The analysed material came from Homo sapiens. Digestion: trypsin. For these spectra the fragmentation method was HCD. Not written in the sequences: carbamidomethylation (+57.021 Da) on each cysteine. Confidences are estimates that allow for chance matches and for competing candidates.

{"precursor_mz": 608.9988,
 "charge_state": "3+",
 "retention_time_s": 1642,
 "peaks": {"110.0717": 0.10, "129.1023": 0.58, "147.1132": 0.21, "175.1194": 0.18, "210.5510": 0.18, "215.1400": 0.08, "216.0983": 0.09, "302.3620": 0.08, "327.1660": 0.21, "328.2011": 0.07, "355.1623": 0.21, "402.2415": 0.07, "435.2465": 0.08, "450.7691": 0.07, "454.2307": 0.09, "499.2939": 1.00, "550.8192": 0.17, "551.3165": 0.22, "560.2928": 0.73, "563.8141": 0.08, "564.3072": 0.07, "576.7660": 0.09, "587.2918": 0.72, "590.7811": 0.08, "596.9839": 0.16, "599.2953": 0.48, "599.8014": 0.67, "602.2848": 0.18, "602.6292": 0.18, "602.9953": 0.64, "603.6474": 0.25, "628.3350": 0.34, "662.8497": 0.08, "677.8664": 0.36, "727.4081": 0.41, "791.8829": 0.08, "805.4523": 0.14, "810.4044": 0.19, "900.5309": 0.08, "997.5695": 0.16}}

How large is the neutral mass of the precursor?
Using (m/z − 1.00728) × 3, the mass is 1823.975 Da.

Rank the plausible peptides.
QSGVVVEEPPPSKTSRK (confidence 99%)

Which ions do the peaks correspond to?
129.10 y1-H2O, 147.11 y1, 216.10 b2, 355.16 b4-NH3, 402.24 y7 2+, 450.77 y8 2+, 454.23 b5-NH3, 499.29 y9 2+, 563.81 y10 2+, 603.00 precursor-H2O 3+, 628.34 y11 2+, 677.87 y12 2+, 727.41 y13 2+, 805.45 y15 2+, 810.40 b8-H2O, 900.53 y8, 997.57 y9